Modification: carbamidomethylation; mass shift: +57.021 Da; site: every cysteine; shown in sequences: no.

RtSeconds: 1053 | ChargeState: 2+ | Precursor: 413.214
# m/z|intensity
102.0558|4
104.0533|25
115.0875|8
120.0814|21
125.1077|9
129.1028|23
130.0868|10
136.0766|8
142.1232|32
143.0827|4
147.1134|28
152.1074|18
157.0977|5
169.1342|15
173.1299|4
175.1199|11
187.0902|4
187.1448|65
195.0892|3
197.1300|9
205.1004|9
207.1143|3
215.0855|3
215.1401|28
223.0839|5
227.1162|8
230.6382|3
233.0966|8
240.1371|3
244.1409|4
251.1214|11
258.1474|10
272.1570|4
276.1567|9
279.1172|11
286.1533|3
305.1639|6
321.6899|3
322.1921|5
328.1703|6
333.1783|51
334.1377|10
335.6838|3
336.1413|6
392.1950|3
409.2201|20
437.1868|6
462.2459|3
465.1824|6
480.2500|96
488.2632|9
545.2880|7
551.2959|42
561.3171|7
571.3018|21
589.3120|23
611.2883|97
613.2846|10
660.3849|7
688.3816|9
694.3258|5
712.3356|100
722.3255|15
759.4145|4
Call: LTGFMEK - fairly confident, 95%
Chemical formula: C37H60N8O11S
Share of listed intensity explained: 47%
Cleavages seen: 4 of 6
Protein: StAR-related lipid transfer protein 8 (Stard8, Q8K031)
Position in protein: 529-535
Residues whose order the peaks leave open: G3-M5
Identified fragments: y1 = 147.1134, y2 = 276.1567, y5 = 611.2883, y6 = 712.3356, b2 = 215.1401, y1-H2O = 129.1028, y1-NH3 = 130.0868, y2-H2O = 258.1474, y6-H2O = 694.3258, b2-H2O = 197.1300, a2 = 187.1448, internal-FM-CO = 251.1214, internal-FM = 279.1172, internal-GFM = 336.1413, internal-TGFM = 437.1868, internal-GFME = 465.1824, imm. E = 102.0558, imm. M = 104.0533, imm. F = 120.0814

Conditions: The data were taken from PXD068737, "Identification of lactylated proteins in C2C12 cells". The sample derives from Mus musculus. Conditions of this sample: strain: C2C12; material: cells; treatment: lactate; dose: 50 mM; extract: anti-lactyl-lysine immunoprecipitation. Protease used: trypsin. Instrument: Orbitrap Exploris 480; fragmentation: HCD.